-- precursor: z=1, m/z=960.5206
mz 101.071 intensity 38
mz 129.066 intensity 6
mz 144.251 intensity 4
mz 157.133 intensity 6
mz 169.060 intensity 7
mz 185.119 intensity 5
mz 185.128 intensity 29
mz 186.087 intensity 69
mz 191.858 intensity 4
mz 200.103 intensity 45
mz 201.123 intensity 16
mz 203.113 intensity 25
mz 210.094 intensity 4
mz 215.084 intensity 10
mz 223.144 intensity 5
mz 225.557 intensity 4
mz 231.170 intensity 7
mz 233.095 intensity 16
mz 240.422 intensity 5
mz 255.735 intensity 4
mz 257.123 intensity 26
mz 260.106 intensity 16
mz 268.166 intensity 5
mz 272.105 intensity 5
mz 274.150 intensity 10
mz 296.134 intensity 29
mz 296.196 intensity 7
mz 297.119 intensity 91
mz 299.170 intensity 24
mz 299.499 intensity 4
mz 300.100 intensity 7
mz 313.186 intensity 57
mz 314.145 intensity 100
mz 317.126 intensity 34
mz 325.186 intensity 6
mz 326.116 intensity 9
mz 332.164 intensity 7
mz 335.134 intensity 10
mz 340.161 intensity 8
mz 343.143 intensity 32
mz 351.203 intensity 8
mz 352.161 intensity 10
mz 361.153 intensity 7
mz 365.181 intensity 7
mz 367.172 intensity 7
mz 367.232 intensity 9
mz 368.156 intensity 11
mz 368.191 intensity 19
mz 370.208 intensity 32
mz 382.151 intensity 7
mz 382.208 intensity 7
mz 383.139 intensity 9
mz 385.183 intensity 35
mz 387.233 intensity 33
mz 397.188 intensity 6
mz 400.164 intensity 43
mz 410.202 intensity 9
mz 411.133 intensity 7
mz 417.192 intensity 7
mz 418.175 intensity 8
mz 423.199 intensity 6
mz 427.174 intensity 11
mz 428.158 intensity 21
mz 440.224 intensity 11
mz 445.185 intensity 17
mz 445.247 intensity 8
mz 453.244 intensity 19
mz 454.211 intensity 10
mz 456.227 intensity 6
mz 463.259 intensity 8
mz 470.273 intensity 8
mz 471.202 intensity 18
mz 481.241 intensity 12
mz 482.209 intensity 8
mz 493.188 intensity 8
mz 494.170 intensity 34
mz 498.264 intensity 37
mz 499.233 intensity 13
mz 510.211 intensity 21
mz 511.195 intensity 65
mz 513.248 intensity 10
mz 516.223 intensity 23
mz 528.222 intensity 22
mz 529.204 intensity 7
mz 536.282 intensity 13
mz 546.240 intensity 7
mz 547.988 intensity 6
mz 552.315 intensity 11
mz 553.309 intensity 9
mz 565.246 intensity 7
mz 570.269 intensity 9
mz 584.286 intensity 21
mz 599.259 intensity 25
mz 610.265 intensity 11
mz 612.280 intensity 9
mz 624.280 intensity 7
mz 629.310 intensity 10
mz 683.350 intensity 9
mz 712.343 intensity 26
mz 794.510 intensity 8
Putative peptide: IAQGQMTVL, 0.90
PTMs: none
Precursor mass error: +2.4 ppm
Matched intensity: 17%
Backbone bonds with an ion: 6 of 8
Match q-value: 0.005
Protein: Non-receptor tyrosine-protein kinase TYK2 (TYK2, P29597)
Position in protein: 1114-1122
Neutral mass: 959.513 Da
Interpreted peaks: {"y2+ +VL": 231.170, "y4+ +MT": 463.259, "b2+ +IA": 185.128, "b3+ +Q": 313.186, "b4+ +G": 370.208, "b5+ +Q": 498.264, "b6+ +M": 629.310, "y4-H2O+": 445.247, "b5-NH3+": 481.241, "b6-NH3+": 612.280, "b7-H2O+": 712.343, "a2+": 157.133, "a5+": 470.273, "immonium Q": 101.071}

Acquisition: Taxonomy: Homo sapiens. Sample details: strain: CD4.221 HLA-C*03:03 transfectant; material: B cell line cells; treatment: HIV-1 NL4-3 infection; extract: HLA class I-bound peptides (W6/32 immunoprecipitation). The samples were not digested with a protease. The mass spectrometer used for acquisition was Orbitrap Fusion Lumos.